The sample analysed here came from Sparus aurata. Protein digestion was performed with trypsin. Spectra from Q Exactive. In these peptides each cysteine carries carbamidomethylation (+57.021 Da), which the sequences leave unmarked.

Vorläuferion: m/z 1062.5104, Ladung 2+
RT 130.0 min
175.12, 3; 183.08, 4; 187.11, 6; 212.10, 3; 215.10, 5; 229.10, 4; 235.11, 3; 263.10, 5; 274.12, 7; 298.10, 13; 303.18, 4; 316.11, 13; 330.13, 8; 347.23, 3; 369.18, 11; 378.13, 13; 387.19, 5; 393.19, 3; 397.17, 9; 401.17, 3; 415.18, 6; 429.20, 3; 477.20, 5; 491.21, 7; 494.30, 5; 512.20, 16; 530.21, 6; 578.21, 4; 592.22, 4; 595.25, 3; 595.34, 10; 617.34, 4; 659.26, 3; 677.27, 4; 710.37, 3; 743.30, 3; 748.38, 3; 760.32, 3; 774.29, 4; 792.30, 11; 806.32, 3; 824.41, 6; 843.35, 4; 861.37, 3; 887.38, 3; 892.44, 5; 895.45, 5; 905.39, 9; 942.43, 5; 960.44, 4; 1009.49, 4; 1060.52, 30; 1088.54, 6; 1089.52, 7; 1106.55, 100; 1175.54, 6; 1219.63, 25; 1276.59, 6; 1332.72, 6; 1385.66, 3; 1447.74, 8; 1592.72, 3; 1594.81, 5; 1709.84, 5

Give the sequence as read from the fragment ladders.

Precursor m/z 1062.5104, charge 2+, neutral mass 2123.006 Da.

Reading the y ions from the C-terminus, with water plus a proton (19.018) as the start:
y(n) 347.23: +328.21 = residues left unassigned
y(n) 494.30: +147.07 = F
y(n) 595.34: +101.04 = T
y(n) 710.37: +115.03 = D
y(n) 824.41: +114.04 = N
y(n) 895.45: +71.04 = A
y(n) 1009.49: +114.04 = N
y(n) 1106.55: +97.06 = P
y(n) 1219.63: +113.08 = L/I
y(n) 1332.72: +113.09 = L/I
y(n) 1447.74: +115.02 = D
y(n) 1594.81: +147.07 = F
y(n) 1709.84: +115.03 = D
Spacing between the final y ion and MH+: 414.17 = residues left unassigned

b series, read from the N-terminus, starting from a proton (1.007):
b(n) 316.11: +315.10 = maybe E + W; order not shown
b(n) 415.18: +99.07 = V
b(n) 530.21: +115.03 = D
b(n) 677.27: +147.06 = F
b(n) 792.30: +115.03 = D
b(n) 905.39: +113.09 = L/I

That gives [315.10]VDFDLLPNANDTF[328.21]; these steps do not settle the rest. Mass does not tell L from I, so L stands for either.

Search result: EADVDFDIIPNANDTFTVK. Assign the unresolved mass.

315.10 Da is EAD, whose residues add up to 315.107.
328.21 Da is TVK, whose residues add up to 328.211.
Total: 2123.006 Da calculated, 2123.006 Da from the precursor.

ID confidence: firm
Labelled peaks: y3+ (347.23) | y4+ (494.30) | y5+ (595.34) | y6+ (710.37) | y7+ (824.41) | y8+ (895.45) | y9+ (1009.49) | y10+ (1106.55) | y11+ (1219.63) | y12+ (1332.72) | y13+ (1447.74) | y14+ (1594.81) | y15+ (1709.84) | b3+ (316.11) | b4+ (415.18) | b5+ (530.21) | b6+ (677.27) | b7+ (792.30) | b8+ (905.39) | y10-H2O+ (1088.54) | y10-NH3+ (1089.52) | b2-H2O+ (183.08) | b3-H2O+ (298.10) | b4-H2O+ (397.17) | b5-H2O+ (512.20) | b6-H2O+ (659.26) | b7-H2O+ (774.29) | b8-H2O+ (887.38) | a4+ (387.19) | DV-CO internal (187.11) | PN internal (212.10) | DV internal (215.10) | DF-CO internal (235.11) | DF internal (263.10) | DVD internal (330.13) | DFD internal (378.13) | ADVD internal (401.17) | DVDF internal (477.20) | DFDI internal (491.21)